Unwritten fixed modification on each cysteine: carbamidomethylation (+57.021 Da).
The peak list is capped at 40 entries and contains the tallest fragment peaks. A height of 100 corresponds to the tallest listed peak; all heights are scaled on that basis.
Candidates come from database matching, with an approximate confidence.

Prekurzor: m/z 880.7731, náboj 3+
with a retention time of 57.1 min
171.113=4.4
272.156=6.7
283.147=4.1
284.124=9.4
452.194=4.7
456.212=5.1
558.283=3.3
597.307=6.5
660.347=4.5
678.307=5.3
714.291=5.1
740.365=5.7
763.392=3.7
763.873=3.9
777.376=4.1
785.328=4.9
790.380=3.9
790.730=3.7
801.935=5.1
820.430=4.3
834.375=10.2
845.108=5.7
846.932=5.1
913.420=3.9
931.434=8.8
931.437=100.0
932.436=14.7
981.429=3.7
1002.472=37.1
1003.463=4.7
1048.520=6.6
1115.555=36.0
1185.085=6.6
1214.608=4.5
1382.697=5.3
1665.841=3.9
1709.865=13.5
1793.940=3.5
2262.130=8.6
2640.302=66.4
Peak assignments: 678.307 y6+ | 777.376 y7+ | 834.375 y8+ | 931.437 y9+ | 1002.472 y10+ | 1115.555 y11+ | 558.283 y11++ | 1214.608 y12+ | 1185.085 y22++ | 171.113 b2+ | 272.156 b3+ | 740.365 b7+ | 763.392 b14++ | 1709.865 b16+ | 913.420 y9-H2O+ | 846.932 b16-NH3++ | 2640.302 precursor+ | 456.212 int. PGVSD | 932.436 y9+ isotope
Match: VATPANWKP[+15.9949]GECVVIAPGVSDEEAK
Estimated confidence: 0.35

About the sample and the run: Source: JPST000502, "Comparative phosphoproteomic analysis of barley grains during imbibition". Recorded for this sample: organism: Hordeum vulgare; strain: Golden Promise; material: embryo; extract: phosphopeptide enrichment (HAMMOC, titania). Cleaved with trypsin. Instrument | TripleTOF 5600.